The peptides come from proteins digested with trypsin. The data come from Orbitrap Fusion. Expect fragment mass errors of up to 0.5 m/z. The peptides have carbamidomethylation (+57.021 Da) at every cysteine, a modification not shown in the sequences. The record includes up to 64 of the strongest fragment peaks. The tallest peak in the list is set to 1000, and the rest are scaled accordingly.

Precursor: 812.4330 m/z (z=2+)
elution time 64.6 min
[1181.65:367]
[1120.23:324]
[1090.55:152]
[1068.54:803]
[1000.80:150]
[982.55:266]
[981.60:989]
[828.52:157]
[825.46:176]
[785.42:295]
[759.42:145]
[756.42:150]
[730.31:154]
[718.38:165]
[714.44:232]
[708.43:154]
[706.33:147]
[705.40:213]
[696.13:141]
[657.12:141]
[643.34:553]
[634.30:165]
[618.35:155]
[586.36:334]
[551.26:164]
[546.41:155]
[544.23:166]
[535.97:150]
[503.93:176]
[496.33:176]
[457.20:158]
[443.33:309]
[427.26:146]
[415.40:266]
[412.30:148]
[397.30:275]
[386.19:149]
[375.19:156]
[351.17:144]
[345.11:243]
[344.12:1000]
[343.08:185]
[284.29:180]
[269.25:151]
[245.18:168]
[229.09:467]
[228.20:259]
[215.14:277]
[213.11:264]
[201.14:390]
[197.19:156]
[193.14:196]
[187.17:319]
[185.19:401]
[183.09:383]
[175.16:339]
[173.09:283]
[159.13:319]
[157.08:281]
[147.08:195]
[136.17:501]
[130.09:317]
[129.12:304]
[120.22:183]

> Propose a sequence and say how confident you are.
{"VEDVLSPVAAGPNLDK": "confident"}

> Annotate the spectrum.
129.12 (y1-H2O); 130.09 (y1-NH3); 147.08 (y1); 201.14 (a2); 229.09 (b2); 344.12 (b3); 375.19 (y3); 586.36 (y5); 643.34 (y6 or b6); 714.44 (y7); 785.42 (y8); 981.60 (y10); 982.55 (y10 isotope); 1068.54 (y11); 1181.65 (y12)

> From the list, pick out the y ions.
y1, y3, y5, y7, y8, y10, y11 and y12.

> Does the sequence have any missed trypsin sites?
It has none.